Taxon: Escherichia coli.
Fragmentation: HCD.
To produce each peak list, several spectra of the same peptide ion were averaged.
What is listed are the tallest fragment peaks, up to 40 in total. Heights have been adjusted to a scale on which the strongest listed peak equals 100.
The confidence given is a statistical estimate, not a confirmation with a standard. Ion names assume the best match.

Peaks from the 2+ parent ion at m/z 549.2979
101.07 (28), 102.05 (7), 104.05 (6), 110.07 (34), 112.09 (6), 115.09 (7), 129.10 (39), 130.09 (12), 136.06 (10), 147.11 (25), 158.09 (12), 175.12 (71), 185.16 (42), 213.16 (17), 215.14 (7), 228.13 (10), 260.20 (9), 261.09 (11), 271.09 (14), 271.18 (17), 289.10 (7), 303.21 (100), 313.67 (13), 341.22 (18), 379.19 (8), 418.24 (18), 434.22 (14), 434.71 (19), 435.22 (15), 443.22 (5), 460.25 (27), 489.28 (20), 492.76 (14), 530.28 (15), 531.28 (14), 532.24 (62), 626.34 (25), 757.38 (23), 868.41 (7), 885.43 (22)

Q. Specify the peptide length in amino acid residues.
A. 9 amino acid residues.

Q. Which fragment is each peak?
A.
175.12,y1
303.21,y2
418.24,y3
489.28,y4
626.34,y5
313.67,y5 2+
757.38,y6
379.19,y6 2+
885.43,y7
443.22,y7 2+
492.76,y8 2+
213.16,b2
341.22,b3
158.09,y1-NH3
868.41,y7-NH3
434.71,y7-NH3 2+
185.16,a2
228.13,int VQ
101.07,immonium Q
104.05,immonium M
110.07,immonium H
112.09,immonium R-NH3

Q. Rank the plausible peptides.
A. IVQMHAN(+0.98)KR (confident, 99%)

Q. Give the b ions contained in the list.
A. b2 and b3.

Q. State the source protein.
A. Elongation factor G (fusA, P0A6M8), residues 363 to 371.

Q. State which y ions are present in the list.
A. y1, y2, y3, y4, y5, y6, y7 and y8.

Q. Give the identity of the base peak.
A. The ion y2 accounts for m/z 303.21: the last 2 residues (KR), charge 1+.